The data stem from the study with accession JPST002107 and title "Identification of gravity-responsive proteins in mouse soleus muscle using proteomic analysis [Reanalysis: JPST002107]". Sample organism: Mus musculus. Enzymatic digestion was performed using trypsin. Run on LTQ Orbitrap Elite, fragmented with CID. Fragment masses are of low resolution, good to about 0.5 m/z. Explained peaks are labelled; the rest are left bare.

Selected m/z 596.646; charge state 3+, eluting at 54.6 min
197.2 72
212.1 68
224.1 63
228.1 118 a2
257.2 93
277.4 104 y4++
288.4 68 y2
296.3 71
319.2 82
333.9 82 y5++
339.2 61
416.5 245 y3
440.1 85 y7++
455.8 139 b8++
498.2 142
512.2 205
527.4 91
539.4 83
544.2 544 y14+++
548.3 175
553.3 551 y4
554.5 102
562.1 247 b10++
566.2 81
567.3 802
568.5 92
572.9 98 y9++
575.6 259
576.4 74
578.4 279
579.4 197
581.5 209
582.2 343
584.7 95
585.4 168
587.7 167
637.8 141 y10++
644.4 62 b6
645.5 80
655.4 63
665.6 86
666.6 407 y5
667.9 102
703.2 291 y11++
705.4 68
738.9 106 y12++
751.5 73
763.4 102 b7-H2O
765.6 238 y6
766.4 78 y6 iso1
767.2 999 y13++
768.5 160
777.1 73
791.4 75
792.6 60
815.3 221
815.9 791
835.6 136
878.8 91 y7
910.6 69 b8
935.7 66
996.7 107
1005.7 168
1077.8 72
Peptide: [Carbamidomethyl]-TPGAMEHELVLHQLR, 80% or anything else, 20%